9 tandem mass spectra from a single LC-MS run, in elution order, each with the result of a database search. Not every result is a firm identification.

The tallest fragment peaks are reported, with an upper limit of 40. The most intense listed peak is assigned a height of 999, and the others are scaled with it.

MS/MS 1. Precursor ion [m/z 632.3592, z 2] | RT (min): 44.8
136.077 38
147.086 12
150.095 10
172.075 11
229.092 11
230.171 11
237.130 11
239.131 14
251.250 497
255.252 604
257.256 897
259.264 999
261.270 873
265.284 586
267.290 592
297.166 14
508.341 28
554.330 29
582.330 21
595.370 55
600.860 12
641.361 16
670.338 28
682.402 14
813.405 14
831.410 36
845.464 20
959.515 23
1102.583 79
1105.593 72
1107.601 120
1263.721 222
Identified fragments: y2 +GK(tmtpro) = 508.341, y3 +S = 595.370, y4 +S = 682.402, y5 +Y = 845.464, b6 = 813.405, a3 = 554.330, p = 1263.721, immonium Y = 136.077
Candidates:
1) (tmtpro)-GGYSSGK(tmtpro)	90%
Mods: a TMTpro tag on the N-terminus and a TMTpro tag on K7
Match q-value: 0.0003
Organism: Cricetulus griseus
Specificity: one end was not made by the enzyme

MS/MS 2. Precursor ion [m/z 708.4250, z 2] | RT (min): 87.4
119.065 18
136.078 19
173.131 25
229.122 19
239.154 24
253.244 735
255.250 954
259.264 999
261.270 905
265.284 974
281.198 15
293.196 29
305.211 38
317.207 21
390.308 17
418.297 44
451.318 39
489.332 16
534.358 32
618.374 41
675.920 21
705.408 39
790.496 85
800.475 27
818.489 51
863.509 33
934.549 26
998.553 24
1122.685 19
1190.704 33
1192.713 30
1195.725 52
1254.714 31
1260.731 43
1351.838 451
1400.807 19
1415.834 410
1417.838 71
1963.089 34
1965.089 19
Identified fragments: y1 +K(tmtpro) = 451.318, y6 = 998.553, b1 +(tmtpro)-L = 418.297, b2 +A = 489.332, b3 +E = 618.374, b4 +S = 705.408, b5 +I = 818.489, y2-64 = 534.358, y5-64 = 863.509, y6-64 = 934.549, b5-18 = 800.475, a1 = 390.308, a5 = 790.496, p = 1415.834, cleaved tag = 305.211
Candidates:
1) (tmtpro)-LAESIM(ox)K(tmtpro)	85%
Mods: a TMTpro tag on the N-terminus, oxidation on M6 and a TMTpro tag on K7
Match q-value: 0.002
Specificity: one end was not made by the enzyme

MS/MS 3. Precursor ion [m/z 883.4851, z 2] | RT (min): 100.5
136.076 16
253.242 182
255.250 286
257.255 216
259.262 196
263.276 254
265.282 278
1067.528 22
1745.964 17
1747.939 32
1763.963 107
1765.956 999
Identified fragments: b6 = 1067.528, p = 1765.956, immonium Y = 136.076
Candidates:
1) (tmtpro)-QLENYDFTK(tmtpro)	60%

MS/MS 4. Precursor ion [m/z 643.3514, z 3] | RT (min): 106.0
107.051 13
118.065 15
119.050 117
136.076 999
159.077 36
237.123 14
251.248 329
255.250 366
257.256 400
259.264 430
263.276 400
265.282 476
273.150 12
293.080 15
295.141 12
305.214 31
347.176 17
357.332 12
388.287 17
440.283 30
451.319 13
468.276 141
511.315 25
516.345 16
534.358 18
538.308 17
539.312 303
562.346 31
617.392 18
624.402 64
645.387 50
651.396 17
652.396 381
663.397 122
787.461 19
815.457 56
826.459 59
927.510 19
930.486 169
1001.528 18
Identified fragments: y1 +K(tmtpro) = 451.319, y2 +T(-h2o) = 534.358, y3 +E = 663.397, y4 +Y = 826.459, y5 +T = 927.510, b1 +(tmtpro)-Y = 468.276, b2 +A = 539.312, b3 +L = 652.396, b4 +Y = 815.457, b5 +D = 930.486, b6 +A = 1001.528, y2-18 = 516.345, y3-18 = 645.387, a1 = 440.283, a2 = 511.315, a3 = 624.402, a4 = 787.461, immonium Y = 136.076, cleaved tag = 305.214
Candidates:
1) (tmtpro)-YALYDATYET(-h2o)K(tmtpro)	85%
Mods: a TMTpro tag on the N-terminus, dehydration on T10 and a TMTpro tag on K11
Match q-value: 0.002

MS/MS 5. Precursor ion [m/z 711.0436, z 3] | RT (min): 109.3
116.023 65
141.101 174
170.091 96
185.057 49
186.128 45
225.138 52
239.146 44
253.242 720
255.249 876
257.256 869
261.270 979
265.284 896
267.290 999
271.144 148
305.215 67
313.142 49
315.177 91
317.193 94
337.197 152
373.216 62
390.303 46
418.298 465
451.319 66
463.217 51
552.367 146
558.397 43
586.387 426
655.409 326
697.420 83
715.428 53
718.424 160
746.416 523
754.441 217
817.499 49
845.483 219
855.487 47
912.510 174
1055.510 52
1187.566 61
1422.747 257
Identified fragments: none
Candidates: unassigned

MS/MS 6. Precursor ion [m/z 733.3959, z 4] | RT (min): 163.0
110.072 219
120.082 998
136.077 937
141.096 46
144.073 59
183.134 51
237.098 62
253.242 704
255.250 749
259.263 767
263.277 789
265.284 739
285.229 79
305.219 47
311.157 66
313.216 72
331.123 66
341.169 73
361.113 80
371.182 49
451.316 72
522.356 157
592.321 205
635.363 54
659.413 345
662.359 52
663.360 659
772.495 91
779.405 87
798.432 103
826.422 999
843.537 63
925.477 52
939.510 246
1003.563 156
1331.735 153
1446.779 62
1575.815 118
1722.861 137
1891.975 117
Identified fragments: y1 +K(tmtpro) = 451.316, y2 +A = 522.356, y3 +H = 659.413, y4 +I = 772.495, y5 +A = 843.537, y6 +C(cam) = 1003.563, y9 +TNL = 1331.735, y10 +D = 1446.779, y11 +E = 1575.815, y12 +F = 1722.861, b3 +(tmtpro)-ASE = 592.321, b4 +A = 663.360, b5 +Y = 826.422, b6 +L = 939.510, y11-18(2+) = 779.405, a4 = 635.363, a5 = 798.432, int(DTN) = 331.123, immonium H = 110.072, immonium F = 120.082, immonium Y = 136.077
Candidates:
1) (tmtpro)-ASEAYLVGLFEDTNLC(cam)AIHAK(tmtpro)	70%
2) (tmtpro)-ASEAYLVGLFEDTNLC(cam)ALHAK(tmtpro)	25%

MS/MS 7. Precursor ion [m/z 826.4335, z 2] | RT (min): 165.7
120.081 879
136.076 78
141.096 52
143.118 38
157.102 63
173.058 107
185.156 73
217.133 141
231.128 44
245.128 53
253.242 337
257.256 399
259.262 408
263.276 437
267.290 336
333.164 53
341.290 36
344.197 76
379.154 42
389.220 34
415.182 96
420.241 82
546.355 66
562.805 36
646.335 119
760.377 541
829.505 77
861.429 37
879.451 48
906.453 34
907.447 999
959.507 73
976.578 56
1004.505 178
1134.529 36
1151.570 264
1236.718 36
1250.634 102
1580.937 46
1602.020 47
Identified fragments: b1 +(tmtpro)-D = 420.241, b3 +PE = 646.335, b4 +N = 760.377, b5 +F = 907.447, b6 +P = 1004.505, b7 +F = 1151.570, b8 +V = 1250.634, y2-17 = 173.058, b7-17 = 1134.529, a5 = 879.451, int(FP-28) = 217.133, int(FP) = 245.128, int(PFV) = 344.197, immonium F = 120.081
Candidates:
1) (tmtpro)-DPENFPFVVLGN	99%
Mods: a TMTpro tag on the N-terminus
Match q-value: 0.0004
Organism: Cricetulus griseus
Specificity: one end was not made by the enzyme

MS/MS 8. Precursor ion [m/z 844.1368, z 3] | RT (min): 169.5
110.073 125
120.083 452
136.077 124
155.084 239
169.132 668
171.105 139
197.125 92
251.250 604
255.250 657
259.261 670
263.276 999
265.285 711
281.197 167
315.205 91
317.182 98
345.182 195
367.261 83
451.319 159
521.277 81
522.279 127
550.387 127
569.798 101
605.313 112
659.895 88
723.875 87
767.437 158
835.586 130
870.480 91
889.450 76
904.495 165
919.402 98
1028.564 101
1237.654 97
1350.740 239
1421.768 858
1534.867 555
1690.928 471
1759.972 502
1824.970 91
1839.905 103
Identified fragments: b7(2+) = 569.798, b8 +V = 1237.654, b9 +L = 1350.740, b10 +A = 1421.768, b11 +L = 1534.867, b14 +PGA = 1759.972, b17(2+) +PAQ = 1028.564, immonium H = 110.073, immonium F = 120.083
Candidates:
1) (tmtpro)-FPPEEHPVLALPGAPAQFPVL	70%

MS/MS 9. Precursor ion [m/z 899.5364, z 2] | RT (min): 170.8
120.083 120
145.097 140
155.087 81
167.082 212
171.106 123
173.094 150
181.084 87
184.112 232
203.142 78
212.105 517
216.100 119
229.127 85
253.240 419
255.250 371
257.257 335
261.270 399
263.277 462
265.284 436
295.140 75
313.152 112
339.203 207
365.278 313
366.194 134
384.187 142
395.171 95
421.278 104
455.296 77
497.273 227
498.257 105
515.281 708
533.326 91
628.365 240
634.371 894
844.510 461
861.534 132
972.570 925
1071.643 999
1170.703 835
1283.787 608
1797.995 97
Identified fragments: y2 +AL = 203.142, y5 +PNT = 515.281, y6 +L = 628.365, b2 +(tmtpro)-DI = 533.326, b3 +T = 634.371, b5 +PL = 844.510, b6 +Q = 972.570, b7 +V = 1071.643, b8 +V = 1170.703, b9 +L = 1283.787, y5-18 = 497.273, y5-17 = 498.257, int(PN) = 212.105, int(PNT-18) = 295.140, int(PNT) = 313.152, int(PLQ) = 339.203, int(PNTA) = 384.187
Candidates:
1) (tmtpro)-DITPLQVVLPNTAL	99%
Mods: a TMTpro tag on the N-terminus
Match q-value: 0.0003
Specificity: one end was not made by the enzyme

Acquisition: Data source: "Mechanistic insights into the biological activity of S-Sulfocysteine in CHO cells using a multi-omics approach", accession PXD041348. Sample: Cricetulus griseus. Experimental condition: run type: fraction series; strain: CHO-K1 GS; material: cells; extract: tryptic peptides, high pH reversed-phase fraction; fraction: fraction 3. Proteins were cut into peptides with trypsin. Instrument for these spectra: timsTOF Pro.